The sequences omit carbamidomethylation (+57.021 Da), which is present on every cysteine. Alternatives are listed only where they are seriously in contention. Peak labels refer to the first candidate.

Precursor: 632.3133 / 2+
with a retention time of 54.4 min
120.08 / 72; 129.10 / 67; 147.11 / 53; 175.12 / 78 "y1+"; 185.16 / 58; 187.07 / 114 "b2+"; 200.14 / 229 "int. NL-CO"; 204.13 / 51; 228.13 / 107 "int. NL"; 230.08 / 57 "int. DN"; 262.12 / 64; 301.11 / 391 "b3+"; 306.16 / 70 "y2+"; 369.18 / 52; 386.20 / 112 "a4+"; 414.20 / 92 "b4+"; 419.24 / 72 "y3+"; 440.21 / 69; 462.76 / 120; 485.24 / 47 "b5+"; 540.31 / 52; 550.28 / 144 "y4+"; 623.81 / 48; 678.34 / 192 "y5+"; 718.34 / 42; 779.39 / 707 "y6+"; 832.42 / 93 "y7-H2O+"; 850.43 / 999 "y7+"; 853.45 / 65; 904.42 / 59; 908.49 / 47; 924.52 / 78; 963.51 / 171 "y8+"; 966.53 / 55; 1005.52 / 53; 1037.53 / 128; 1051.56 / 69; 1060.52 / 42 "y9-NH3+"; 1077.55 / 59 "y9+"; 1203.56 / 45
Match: ADNLATQMLMR
How sure: 99%
Modifications: none | Molecular formula: C51H90N16O17S2 | Calculated monoisotopic mass: 1262.6111 Da | Error: +0.7 ppm | Backbone bonds with an ion: 9 of 10 | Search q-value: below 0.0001 | Protein match: Sarcalumenin (Srl, Q7TQ48) | Location: 256-266 | Species: Mus musculus | Neutral mass: 1262.612 Da

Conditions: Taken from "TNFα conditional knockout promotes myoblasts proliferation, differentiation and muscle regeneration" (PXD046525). Sample origin: Mus musculus. The sample: material: primary myoblasts; genotype: floxed control (Tnf flox); time: 2 days differentiation; extract: cytoplasmic protein fraction. For digestion, trypsin was used. Fragmentation: HCD; instrument: Orbitrap Exploris 480.